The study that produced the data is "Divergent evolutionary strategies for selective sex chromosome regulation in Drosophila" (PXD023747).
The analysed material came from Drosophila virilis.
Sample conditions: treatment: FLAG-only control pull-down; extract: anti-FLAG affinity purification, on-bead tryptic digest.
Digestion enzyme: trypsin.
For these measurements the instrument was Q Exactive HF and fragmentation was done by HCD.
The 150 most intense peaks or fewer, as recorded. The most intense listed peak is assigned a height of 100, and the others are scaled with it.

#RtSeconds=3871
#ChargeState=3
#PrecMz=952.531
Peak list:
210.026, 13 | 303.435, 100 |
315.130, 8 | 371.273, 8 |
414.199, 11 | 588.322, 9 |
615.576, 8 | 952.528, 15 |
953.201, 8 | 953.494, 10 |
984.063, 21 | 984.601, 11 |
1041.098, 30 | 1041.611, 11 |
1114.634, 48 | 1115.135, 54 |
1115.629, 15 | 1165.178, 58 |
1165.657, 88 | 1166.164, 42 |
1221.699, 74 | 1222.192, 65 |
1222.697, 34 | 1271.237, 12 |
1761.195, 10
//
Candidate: AGGEVLTFDQLALRSPTGKNTLLLQGR
Assignment confidence: 60%
Also possible: none
Peaks accounted for: b4 315.130 | b5 414.199 | precursor+++ 952.528 | y19++ 1041.098 | y20++ 1114.634 | y20++ isotope 1115.135 | y20++ 2nd isotope 1115.629 | y22++ 1221.699 | y22++ isotope 1222.192 | y22++ 2nd isotope 1222.697 | y23++ 1271.237